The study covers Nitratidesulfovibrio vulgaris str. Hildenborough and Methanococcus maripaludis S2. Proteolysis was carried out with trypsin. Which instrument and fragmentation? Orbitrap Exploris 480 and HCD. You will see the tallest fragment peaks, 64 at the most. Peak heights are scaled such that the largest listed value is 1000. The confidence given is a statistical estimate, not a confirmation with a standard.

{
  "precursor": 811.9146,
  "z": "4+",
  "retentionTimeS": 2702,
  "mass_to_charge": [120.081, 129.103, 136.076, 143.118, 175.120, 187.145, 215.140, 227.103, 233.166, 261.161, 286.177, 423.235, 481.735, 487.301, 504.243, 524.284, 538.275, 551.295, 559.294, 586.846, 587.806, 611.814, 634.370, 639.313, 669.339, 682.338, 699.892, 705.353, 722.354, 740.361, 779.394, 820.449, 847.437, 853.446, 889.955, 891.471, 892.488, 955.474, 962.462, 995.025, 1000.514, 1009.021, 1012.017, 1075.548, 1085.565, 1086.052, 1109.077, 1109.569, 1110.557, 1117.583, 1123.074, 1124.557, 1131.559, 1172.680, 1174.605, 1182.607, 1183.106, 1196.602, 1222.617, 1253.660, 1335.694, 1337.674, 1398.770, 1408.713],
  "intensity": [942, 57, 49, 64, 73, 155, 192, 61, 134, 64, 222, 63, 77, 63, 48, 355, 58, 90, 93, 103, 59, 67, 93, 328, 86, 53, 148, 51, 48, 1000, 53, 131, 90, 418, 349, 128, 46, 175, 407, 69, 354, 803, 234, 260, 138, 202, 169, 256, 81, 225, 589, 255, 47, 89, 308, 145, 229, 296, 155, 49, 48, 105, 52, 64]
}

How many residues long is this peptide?
It has 27 residues.

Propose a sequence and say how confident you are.
* ISRVEFDDIFLMPRPAEPMFITDTTFR | very high, 99%

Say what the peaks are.
immonium F at 120.08 | y(1) at 175.12 | int EP at 227.10 | int IF-CO at 233.17 | int IF at 261.16 | y(3) at 423.24 | b(8)^2 at 481.74 | y(4) at 524.28 | b(9)^2 at 538.28 | int PRPAE at 551.30 | b(10)^2 at 611.81 | y(5) at 639.31 | y(6)-H2O at 722.35 | y(6) at 740.36 | b(7) at 847.44 | y(7) at 853.45 | y(15)^2 at 889.96 | y(16)^2 at 955.47 | b(8) at 962.46 | y(8) at 1000.51 | b(17)^2 at 1009.02 | y(17)^2 at 1012.02 | b(9) at 1075.55 | b(19)^2 at 1123.07 | y(9) at 1131.56 | b(20)^2 at 1196.60 | b(10) at 1222.62 | b(11) at 1335.69
Likely co-fragmented peptide: TLAYGPEAWFGAALR/2 at m/z 811.92, with b(2) at 215.14 | b(3) at 286.18 | y(5) at 487.30 | y(6) at 634.37 | y(7) at 820.45 | y(10) at 1117.58 | y(11) at 1174.61 | y(12) at 1337.67 | y(13) at 1408.71